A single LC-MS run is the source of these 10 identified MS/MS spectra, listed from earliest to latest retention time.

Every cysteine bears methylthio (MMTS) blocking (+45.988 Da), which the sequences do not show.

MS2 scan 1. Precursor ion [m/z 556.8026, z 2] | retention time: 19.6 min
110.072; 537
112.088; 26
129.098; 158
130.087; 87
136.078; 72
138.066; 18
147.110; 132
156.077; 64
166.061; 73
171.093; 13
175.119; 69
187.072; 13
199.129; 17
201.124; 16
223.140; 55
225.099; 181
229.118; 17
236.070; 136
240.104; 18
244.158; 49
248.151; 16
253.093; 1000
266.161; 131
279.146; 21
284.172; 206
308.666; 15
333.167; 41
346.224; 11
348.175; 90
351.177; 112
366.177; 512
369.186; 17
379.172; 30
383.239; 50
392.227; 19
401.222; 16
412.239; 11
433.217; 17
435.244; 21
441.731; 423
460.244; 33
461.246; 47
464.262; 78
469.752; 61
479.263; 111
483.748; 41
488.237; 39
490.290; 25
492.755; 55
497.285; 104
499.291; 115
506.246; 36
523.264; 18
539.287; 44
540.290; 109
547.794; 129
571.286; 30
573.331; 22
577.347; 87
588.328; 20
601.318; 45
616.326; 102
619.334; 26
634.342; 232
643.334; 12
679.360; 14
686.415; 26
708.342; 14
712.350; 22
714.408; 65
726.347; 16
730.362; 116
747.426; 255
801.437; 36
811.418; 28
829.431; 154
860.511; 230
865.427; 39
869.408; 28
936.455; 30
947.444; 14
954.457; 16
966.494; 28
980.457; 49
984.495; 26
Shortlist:
- DHLIHNVHK (99%)
Annotation:
mz,ion
147.110,y1 +K
284.172,y2 +H
383.239,y3 +V
497.285,y4 +N
634.342,y5 +H
747.426,y6 +I
860.511,y7 +L
499.291,y8(2+) +H
253.093,b2 +DH
366.177,b3 +L
479.263,b4 +I
616.326,b5 +H
308.666,b5(2+)
730.362,b6 +N
829.431,b7 +V
966.494,b8 +H
483.748,b8(2+)
130.087,y1-NH3
266.161,y2-H2O
461.246,b4-H2O
712.350,b6-H2O
811.418,b7-H2O
225.099,a2
588.328,a5
801.437,a7
547.794,precursor-H2O(2+)
351.177,internal-HNV
464.262,internal-IHNV
488.237,internal-HNVH
110.072,H immonium

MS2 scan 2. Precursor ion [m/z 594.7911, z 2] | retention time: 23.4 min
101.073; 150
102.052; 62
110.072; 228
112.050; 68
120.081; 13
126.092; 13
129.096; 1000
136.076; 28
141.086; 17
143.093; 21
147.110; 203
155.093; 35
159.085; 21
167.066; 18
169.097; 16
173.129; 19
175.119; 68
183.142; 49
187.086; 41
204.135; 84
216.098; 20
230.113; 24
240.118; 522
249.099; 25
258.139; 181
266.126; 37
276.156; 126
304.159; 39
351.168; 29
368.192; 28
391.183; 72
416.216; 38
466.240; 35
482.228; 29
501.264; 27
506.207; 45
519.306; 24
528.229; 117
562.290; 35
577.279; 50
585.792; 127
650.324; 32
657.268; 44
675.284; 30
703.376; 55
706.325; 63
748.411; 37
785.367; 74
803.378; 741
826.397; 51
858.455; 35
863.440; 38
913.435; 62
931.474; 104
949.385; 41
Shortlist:
- (ac)-SQKPLSDDEK (99%)
Annotation:
mz,ion
276.156,y2 +EK
391.183,y3 +D
506.207,y4 +D
706.325,y6 +LS
803.378,y7 +P
931.474,y8 +K
466.240,y8(2+)
913.435,b8
785.367,y7-H2O
368.192,b3-H2O
230.113,a2
528.229,internal-PLSDD
657.268,internal-PLSDDE

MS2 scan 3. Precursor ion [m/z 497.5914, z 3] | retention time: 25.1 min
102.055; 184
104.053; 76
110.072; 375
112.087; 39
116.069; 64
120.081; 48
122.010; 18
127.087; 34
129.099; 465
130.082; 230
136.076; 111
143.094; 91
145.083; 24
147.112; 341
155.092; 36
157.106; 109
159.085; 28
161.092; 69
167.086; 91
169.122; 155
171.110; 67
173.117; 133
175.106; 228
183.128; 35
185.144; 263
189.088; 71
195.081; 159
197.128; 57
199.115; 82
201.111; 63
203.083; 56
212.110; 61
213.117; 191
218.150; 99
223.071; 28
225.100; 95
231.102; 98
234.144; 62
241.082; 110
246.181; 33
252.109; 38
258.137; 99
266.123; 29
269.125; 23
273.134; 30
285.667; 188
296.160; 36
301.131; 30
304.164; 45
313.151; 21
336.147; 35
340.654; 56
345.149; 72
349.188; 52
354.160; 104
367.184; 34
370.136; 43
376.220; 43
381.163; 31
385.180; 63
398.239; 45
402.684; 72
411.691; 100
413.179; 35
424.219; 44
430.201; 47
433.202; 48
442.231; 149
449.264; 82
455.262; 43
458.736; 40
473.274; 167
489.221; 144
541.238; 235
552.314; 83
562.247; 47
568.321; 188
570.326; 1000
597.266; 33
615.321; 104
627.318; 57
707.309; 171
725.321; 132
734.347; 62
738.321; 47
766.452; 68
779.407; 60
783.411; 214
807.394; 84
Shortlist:
- STSHQPSPVPPTQK (99%)
Annotation:
mz,ion
147.112,y1 +K
376.220,y3 +TQ
473.274,y4 +P
570.326,y5 +P
285.667,y5(2+)
766.452,y7 +PV
189.088,b2 +ST
413.179,b4 +SH
541.238,b5 +Q
725.321,b7 +PS
411.691,b8(2+) +P
455.262,y4-H2O
552.314,y5-H2O
707.309,b7-H2O
354.160,b7-H2O(2+)
402.684,b8-H2O(2+)
161.092,a2
296.160,internal-PPT
313.151,internal-QPS
424.219,internal-PPTQ
110.072,H immonium

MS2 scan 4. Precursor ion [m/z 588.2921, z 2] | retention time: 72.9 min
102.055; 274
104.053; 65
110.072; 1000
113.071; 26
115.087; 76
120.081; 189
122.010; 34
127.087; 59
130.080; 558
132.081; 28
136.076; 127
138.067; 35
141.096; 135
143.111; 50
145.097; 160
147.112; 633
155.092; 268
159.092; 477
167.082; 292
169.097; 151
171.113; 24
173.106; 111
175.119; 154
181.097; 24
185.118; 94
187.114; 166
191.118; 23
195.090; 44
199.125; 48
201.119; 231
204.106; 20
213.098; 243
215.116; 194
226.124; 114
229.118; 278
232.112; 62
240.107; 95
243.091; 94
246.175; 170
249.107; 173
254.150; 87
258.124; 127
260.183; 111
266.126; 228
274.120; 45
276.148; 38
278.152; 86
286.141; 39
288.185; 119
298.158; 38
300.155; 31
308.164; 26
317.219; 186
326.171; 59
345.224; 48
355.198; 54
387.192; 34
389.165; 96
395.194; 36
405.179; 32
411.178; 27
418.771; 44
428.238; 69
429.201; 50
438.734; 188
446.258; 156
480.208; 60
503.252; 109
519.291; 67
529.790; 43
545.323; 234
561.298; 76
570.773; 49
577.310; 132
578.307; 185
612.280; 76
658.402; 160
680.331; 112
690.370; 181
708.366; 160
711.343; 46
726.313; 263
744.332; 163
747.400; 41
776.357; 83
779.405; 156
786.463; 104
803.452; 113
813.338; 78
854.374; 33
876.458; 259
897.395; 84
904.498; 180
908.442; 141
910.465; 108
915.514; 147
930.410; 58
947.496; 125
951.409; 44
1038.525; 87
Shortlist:
- HQYDLSWVK (90%)
Annotation:
mz,ion
147.112,y1 +K
519.291,y4 +SWV
747.400,y6 +DL
910.465,y7 +Y
1038.525,y8 +Q
266.126,b2 +HQ
744.332,b6
930.410,b7 +W
411.178,b3-H2O
726.313,b6-H2O
110.072,H immonium
136.076,Y immonium
159.092,W immonium
Looks chimeric with: VEAPAFTDAVR (2+, m/z 588.31): y1 175.119, b2 229.118, b3 300.155, y3 345.224, y5 561.298, y6 708.366, y7 779.405, y8 876.458, y9 947.496

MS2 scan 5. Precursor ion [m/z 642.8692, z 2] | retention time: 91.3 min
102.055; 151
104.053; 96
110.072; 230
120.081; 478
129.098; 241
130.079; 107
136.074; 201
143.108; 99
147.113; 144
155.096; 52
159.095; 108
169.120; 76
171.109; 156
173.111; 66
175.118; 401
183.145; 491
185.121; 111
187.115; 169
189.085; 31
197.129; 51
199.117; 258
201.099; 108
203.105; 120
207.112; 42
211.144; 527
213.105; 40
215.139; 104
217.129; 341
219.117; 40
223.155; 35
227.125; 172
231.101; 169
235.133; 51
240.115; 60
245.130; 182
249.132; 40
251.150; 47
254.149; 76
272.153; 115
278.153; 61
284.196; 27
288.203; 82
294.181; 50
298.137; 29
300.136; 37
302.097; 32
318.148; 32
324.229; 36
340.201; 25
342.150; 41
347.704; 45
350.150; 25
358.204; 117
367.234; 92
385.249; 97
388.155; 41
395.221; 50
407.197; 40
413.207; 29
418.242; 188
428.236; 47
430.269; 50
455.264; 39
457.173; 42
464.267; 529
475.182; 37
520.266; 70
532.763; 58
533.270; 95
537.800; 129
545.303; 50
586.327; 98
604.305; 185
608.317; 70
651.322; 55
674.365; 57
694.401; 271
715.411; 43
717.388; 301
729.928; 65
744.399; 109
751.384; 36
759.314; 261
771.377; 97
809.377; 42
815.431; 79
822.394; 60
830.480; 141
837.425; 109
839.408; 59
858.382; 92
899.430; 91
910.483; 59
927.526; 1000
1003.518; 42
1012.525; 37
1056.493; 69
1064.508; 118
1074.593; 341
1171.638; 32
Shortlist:
- LPFPIIADKDR (99%)
Annotation:
mz,ion
175.118,y1 +R
418.242,y3 +KD
533.270,y4 +D
604.305,y5 +A
717.388,y6 +I
830.480,y7 +I
927.526,y8 +P
464.267,y8(2+)
1074.593,y9 +F
537.800,y9(2+)
1171.638,y10 +P
586.327,y10(2+)
211.144,b2 +LP
455.264,b4 +FP
340.201,b3-H2O
324.229,internal-PII
120.081,F immonium

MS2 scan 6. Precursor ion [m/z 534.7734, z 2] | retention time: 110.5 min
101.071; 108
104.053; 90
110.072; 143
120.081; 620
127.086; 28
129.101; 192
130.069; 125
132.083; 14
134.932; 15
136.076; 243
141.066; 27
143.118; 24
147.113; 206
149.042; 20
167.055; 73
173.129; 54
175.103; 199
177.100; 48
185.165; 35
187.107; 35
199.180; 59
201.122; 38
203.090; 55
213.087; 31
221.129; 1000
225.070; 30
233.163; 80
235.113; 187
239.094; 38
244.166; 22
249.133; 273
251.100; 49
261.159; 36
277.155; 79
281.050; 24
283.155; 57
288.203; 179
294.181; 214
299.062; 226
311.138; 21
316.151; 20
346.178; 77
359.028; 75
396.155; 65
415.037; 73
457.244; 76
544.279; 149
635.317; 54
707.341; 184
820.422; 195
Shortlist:
- TFLYSYFK (99%)
Annotation:
mz,ion
147.113,y1 +K
294.181,y2 +F
457.244,y3 +Y
544.279,y4 +S
707.341,y5 +Y
820.422,y6 +L
129.101,y1-H2O
277.155,y2-NH3
221.129,a2
233.163,internal-FL-CO
251.100,internal-YS
261.159,internal-FL
311.138,internal-YF
120.081,F immonium
136.076,Y immonium

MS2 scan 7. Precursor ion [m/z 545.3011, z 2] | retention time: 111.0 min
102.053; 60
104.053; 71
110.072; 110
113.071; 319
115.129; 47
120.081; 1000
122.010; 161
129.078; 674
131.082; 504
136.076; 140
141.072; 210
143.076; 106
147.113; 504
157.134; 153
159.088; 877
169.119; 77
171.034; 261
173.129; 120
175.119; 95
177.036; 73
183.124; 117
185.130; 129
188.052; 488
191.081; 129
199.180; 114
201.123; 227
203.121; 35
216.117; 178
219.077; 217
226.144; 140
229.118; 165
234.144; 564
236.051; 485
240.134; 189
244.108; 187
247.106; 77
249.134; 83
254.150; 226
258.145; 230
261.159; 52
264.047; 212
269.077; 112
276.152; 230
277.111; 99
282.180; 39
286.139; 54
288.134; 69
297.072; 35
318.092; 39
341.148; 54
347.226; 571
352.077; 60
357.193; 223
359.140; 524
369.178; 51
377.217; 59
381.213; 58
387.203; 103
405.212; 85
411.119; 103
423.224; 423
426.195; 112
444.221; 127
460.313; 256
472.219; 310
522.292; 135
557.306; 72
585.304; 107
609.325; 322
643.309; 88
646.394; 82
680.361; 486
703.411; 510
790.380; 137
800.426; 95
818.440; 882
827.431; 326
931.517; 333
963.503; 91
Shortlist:
- GTLDGWILSK (99%)
Annotation:
mz,ion
147.113,y1 +K
234.144,y2 +S
347.226,y3 +L
460.313,y4 +I
646.394,y5 +W
703.411,y6 +G
818.440,y7 +D
931.517,y8 +L
800.426,y7-H2O
254.150,b3-H2O
369.178,b4-H2O
426.195,b5-H2O
131.082,a2
286.139,internal-LDG
357.193,internal-GWI
472.219,internal-LDGW
Looks chimeric with: NCFASVFEK (2+, m/z 545.74): b2 264.047, y3 423.224, y4 522.292, y5 609.325, y6 680.361, y7 827.431

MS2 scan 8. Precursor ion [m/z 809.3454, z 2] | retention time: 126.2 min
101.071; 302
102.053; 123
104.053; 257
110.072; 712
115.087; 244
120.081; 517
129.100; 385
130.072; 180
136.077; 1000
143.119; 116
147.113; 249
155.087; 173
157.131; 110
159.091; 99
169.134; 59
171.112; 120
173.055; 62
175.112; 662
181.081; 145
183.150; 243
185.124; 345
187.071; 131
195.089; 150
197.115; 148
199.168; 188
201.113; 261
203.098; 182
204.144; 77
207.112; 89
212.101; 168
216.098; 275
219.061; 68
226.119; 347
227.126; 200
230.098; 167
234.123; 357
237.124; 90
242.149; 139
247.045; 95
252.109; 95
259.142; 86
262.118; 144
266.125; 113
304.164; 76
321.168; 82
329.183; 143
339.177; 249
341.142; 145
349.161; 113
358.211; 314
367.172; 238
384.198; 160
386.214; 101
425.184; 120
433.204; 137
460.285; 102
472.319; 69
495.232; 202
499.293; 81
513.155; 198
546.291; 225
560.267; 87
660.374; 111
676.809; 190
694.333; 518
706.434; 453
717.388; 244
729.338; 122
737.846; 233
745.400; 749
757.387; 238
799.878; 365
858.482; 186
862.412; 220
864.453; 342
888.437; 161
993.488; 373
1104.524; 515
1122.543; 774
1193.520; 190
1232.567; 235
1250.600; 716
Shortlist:
- NFYCTWEELPNR (90%)
Annotation:
mz,ion
386.214,y3 +PNR
499.293,y4 +L
757.387,y6 +EE
1193.520,y9 +CTW
262.118,b2 +NF
425.184,b3 +Y
234.123,a2
120.081,F immonium
136.077,Y immonium
159.091,W immonium

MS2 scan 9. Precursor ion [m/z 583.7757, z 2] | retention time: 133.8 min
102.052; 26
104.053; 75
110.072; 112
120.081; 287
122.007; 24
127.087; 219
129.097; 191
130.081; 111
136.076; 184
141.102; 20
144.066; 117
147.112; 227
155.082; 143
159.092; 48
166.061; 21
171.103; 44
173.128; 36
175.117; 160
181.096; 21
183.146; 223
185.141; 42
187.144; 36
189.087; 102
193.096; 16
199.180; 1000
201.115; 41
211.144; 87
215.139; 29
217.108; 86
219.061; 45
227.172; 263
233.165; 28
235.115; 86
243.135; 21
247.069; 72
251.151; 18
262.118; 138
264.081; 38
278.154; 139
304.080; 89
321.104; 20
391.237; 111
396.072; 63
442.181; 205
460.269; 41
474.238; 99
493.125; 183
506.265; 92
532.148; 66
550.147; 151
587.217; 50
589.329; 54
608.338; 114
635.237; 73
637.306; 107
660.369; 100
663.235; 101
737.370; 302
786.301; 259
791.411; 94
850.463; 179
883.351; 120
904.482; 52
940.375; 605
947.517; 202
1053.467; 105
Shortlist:
- LLVSMCQGNR (90%)
Annotation:
mz,ion
175.117,y1 +R
474.238,y4 +QGN
940.375,y8
1053.467,y9 +L
227.172,b2 +LL
199.180,a2
104.053,M immonium

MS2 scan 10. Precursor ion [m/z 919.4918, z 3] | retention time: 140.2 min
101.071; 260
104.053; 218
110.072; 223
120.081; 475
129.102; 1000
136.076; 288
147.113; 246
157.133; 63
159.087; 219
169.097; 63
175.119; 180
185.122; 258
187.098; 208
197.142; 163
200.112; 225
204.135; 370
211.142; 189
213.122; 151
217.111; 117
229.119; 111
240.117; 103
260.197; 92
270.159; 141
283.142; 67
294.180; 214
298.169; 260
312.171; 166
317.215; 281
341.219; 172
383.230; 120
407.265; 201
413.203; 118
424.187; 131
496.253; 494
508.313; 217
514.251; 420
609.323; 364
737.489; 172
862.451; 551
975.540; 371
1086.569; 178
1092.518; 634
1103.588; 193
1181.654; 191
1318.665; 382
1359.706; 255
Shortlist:
- KLPLTALAQNMQEGSAQLSDETLLGK (90%)
Annotation:
mz,ion
147.113,y1 +K
204.135,y2 +G
317.215,y3 +L
862.451,y8
975.540,y9 +L
1103.588,y10 +Q
1318.665,y13 +GSA
737.489,b7
1181.654,b11
129.102,y1-H2O
1086.569,y10-NH3
383.230,internal-PLTA
101.071,Q immonium
104.053,M immonium

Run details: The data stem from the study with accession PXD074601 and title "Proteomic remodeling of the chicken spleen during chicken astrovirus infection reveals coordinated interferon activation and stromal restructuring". Species: Gallus gallus. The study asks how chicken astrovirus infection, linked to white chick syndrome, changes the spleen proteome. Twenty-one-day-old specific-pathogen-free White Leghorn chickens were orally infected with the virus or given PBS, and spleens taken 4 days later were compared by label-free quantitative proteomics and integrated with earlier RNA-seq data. Conditions of this sample: strain: specific-pathogen-free White Leghorn; material: spleen; time: 4 days post-infection. For digestion, trypsin was used. The measurements were made on Q Exactive.